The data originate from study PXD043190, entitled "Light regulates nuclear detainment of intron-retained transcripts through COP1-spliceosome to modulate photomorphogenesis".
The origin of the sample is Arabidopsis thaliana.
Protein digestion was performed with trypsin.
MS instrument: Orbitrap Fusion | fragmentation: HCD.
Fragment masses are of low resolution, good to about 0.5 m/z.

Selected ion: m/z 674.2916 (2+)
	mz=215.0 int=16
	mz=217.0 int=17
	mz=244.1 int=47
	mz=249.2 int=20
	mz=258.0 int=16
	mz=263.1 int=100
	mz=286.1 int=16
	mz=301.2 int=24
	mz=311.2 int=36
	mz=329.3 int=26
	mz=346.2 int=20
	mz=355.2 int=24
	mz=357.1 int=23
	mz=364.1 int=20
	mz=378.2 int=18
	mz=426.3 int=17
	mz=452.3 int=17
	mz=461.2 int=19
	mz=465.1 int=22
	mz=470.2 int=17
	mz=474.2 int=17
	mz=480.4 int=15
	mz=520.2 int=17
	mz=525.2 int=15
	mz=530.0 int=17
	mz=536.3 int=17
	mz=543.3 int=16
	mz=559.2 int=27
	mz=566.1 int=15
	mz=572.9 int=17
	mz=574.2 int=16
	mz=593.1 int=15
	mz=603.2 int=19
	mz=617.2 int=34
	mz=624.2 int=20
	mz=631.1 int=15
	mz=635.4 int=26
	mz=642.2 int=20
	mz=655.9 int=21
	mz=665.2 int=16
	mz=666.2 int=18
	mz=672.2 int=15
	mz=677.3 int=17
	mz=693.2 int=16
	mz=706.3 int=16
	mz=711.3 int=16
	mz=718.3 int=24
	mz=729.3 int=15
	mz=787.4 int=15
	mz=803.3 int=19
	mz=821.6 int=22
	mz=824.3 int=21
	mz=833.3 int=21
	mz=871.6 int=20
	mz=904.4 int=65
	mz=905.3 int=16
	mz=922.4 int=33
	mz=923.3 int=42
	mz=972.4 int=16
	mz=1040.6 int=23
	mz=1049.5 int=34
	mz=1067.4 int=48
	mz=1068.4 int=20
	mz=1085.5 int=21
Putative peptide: ADGLSDFDTYIM
How sure: 99%
Next best: n/a
Modifications: none; Error: -1.0 ppm; Explained intensity: 33%; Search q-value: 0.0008; Order not shown by the fragments: A1-G3, D8-T9, I11-M12
Fragment ions:
263.1: y2
642.2: y5
904.4: y7
244.1: b3
357.1: b4
559.2: b6
706.3: b7
922.4: b9
1085.5: b10
803.3: b8-H2O
1067.4: b10-H2O
426.3: y3 or b5-H2O
665.2: precursor-H2O++
905.3: y7 iso1
1068.4: b10-H2O iso1